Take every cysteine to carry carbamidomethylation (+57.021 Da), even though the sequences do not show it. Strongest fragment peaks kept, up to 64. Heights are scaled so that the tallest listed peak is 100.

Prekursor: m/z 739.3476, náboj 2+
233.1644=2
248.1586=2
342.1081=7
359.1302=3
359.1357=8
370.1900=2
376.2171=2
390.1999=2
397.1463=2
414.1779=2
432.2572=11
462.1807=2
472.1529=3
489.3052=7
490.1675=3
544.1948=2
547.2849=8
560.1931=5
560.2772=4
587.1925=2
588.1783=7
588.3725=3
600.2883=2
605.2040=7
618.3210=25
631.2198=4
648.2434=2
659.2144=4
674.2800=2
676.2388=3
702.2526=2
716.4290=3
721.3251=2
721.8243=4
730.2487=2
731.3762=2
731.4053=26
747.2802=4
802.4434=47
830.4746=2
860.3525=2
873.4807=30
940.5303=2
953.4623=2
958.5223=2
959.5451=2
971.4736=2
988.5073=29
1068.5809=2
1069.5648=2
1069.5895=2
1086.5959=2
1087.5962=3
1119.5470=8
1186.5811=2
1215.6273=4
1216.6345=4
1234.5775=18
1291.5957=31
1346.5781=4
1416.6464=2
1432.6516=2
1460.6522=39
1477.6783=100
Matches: {"WGDMDAALADKER": 0.99}
Modifications: none; Theoretical neutral mass: 1476.6667 Da; Precursor mass error: +9.4 ppm; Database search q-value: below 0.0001; Protein match: Gliding motility lipoprotein GldK (gldK, A0A3M7L8S6); Residues: 217-229; Species: Chryseobacterium nematophagum; Observed mass: 1476.681 Da
Matched peaks: 1477.68 -> prec | 802.44 -> y(7) | 1291.60 -> y(12) | 873.48 -> y(8) | 988.51 -> y(9) | 731.41 -> y(6) | 618.32 -> y(5) | 1234.58 -> y(11) | 432.26 -> y(3) | 1119.55 -> y(10) | 547.28 -> y(4) | 359.14 -> b(3) | 605.20 -> b(5) | 560.28 -> y(10)^2 | 747.28 -> b(7) | 676.24 -> b(6) | 971.47 -> y(9)-17 | 648.24 -> a(6) | 587.19 -> b(5)-18
Likely co-fragmented peptide: FLEQQNQVLQTK (2+), giving 248.16 -> y(2) | 376.22 -> y(3) | 390.20 -> b(3) | 489.31 -> y(4) | 588.37 -> y(5) | 716.43 -> y(6) | 830.47 -> y(7) | 1086.60 -> y(9) | 1215.63 -> y(10)

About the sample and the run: The sample material stems from Chryseobacterium nematophagum. The protease here was trypsin. The measurements were made on timsTOF HT.